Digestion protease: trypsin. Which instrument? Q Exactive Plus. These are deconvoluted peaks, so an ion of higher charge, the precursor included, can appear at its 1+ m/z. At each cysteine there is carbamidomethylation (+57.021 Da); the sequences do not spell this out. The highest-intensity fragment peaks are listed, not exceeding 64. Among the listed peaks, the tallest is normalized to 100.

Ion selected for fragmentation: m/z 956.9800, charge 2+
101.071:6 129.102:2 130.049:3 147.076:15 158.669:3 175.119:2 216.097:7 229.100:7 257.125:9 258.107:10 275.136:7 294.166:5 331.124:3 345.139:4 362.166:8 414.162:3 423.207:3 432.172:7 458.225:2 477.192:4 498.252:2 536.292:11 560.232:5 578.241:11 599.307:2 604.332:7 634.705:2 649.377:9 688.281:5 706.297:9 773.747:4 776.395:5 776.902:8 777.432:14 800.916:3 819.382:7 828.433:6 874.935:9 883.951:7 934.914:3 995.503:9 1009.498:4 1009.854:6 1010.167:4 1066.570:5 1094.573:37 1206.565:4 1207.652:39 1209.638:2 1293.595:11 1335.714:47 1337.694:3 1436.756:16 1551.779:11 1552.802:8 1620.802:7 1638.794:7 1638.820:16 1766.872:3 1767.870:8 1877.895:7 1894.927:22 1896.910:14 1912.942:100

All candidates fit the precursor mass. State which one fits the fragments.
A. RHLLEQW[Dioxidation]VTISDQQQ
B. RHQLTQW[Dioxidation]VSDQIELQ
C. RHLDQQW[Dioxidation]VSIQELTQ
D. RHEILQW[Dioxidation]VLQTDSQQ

Answer: D
Tally of matched b and y ions: 12 for A, 4 for B, 4 for C and 24 for D.

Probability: 90%
Marked peaks: [(1912.942, "p"), (1335.714, "b10"), (1207.652, "b9"), (1094.573, "b8"), (1436.756, "b11"), (1638.820, "b13"), (147.076, "y1"), (777.432, "b6"), (578.241, "y5"), (1551.779, "b12"), (536.292, "b4"), (258.107, "y2-NH3"), (874.935, "b14-H2O++"), (257.125, "y2-H2O"), (649.377, "b5"), (995.503, "b7"), (706.297, "y6"), (776.902, "b12++ 13C"), (362.166, "y3"), (275.136, "y2"), (432.172, "internal QTDS"), (819.382, "y7"), (216.097, "internal SQ"), (1620.802, "b13-H2O"), (604.332, "b9++"), (883.951, "b14++"), (101.071, "Q immonium"), (1066.570, "a8"), (776.395, "b12++"), (294.166, "b2"), (560.232, "y5-H2O"), (688.281, "y6-H2O"), (477.192, "y4"), (345.139, "y3-NH3"), (130.049, "y1-NH3"), (331.124, "internal DSQ"), (423.207, "b3"), (1766.872, "b14"), (458.225, "internal LQTD"), (498.252, "b7++")]